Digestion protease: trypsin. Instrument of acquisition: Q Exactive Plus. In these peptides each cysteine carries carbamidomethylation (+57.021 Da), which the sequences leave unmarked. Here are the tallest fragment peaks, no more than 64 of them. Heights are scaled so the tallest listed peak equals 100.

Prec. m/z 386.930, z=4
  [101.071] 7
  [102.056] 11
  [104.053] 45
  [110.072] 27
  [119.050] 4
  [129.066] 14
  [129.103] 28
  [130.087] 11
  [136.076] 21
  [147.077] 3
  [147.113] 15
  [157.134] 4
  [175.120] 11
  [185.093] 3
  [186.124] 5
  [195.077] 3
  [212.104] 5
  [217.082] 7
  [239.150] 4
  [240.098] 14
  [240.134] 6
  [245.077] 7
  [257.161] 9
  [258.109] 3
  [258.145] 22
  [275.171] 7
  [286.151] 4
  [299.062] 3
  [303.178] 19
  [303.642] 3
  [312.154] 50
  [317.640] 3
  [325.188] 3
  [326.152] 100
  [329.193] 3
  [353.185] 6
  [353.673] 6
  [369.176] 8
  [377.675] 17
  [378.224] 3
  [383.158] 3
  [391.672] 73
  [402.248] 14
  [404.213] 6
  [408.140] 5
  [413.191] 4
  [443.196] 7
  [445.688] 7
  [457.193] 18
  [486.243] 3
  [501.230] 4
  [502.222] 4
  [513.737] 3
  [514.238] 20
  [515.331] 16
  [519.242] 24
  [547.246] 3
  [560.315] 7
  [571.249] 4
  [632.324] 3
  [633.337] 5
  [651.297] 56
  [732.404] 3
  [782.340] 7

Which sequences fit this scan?
1) NRNEHMMIDEQK (firm)

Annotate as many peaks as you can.
mz,ion
326.15,b(5)++
391.67,b(6)++
651.30,b(5)+
104.05,imm(M)
129.10,y(1)-H2O+
110.07,imm(H)
519.24,y(4)+
258.15,y(2)-NH3+
514.24,b(4)+
457.19,b(7)++
147.11,y(1)+
240.10,EQ-H2O internal
102.06,imm(E)
130.09,y(1)-NH3+
257.16,y(2)-H2O+
217.08,DE-CO internal
245.08,DE internal
275.17,y(2)+
782.34,b(6)+
101.07,imm(Q)
404.21,y(3)+
571.25,b(9)++
501.23,y(4)-H2O+
383.16,b(6)-NH3++
258.11,EQ internal
486.24,a(4)+
317.64,b(5)-NH3++
632.32,y(5)+
513.74,b(8)++

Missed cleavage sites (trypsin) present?
The chain stayed uncut after R2, which makes 1.